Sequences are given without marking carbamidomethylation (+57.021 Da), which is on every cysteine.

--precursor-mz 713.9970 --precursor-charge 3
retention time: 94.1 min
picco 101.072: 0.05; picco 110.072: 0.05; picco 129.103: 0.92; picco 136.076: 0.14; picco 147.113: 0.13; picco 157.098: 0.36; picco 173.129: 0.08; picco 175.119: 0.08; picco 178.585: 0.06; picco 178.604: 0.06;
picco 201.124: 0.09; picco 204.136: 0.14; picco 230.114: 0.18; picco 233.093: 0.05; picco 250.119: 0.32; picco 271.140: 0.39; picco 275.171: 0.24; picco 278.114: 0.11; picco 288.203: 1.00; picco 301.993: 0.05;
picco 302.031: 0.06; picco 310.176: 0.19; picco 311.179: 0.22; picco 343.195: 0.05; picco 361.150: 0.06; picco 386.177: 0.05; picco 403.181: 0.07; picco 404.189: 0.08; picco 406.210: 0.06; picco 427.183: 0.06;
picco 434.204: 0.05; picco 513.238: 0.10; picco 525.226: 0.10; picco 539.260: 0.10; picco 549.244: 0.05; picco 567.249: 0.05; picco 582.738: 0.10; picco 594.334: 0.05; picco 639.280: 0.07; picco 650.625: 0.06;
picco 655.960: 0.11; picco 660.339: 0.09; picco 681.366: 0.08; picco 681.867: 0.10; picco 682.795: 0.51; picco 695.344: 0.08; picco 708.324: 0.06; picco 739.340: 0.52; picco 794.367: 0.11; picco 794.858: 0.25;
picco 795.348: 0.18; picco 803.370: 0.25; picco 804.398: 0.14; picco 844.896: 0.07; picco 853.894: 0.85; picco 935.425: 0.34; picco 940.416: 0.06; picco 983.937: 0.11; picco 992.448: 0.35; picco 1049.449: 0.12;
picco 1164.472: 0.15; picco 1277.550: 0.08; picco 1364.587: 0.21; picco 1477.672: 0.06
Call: GVNYTQLSIDNCDRNDAGK, near certain
Formula: C86H138N28O34S; Bonds covered: 13 of 18; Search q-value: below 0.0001; Organism: Homo sapiens
Peak assignments: 101.072 [Q immonium]; 129.103 [a2]; 136.076 [Y immonium]; 147.113 [y1]; 157.098 [b2]; 173.129 [int LS-CO]; 201.124 [int LS]; 204.136 [y2]; 230.114 [int TQ]; 250.119 [int NY-CO]; 271.140 [b3]; 275.171 [y3]; 278.114 [int NY]; 343.195 [int TQL]; 386.177 [int DRN]; 406.210 [a4]; 434.204 [b4]; 525.226 [y9++]; 582.738 [y10++]; 639.280 [y11++]; 660.339 [y6]; 682.795 [y12++]; 708.324 [prec-NH3+++]; 739.340 [y13++]; 794.367 [y14-H2O++]; 794.858 [y14-NH3++]; 803.370 [y14++]; 853.894 [y15++]; 935.425 [y16++]; 983.937 [y17-NH3++]; 992.448 [y17++]; 1049.449 [y9]; 1164.472 [y10]; 1277.550 [y11]; 1364.587 [y12]; 1477.672 [y13]

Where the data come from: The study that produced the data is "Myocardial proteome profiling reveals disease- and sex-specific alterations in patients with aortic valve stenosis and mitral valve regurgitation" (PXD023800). Sample organism: Homo sapiens. Left ventricular myocardial biopsies from patients with aortic valve stenosis, mitral valve regurgitation and healthy donor hearts were profiled by label-free proteomics to find disease- and sex-specific protein changes. Individual samples were measured on an Orbitrap Fusion, and a pooled reference peptide mix from all groups was measured on a Q Exactive HF-X. Proteins were proteolysed with trypsin. Tandem mass spectra were obtained by HCD.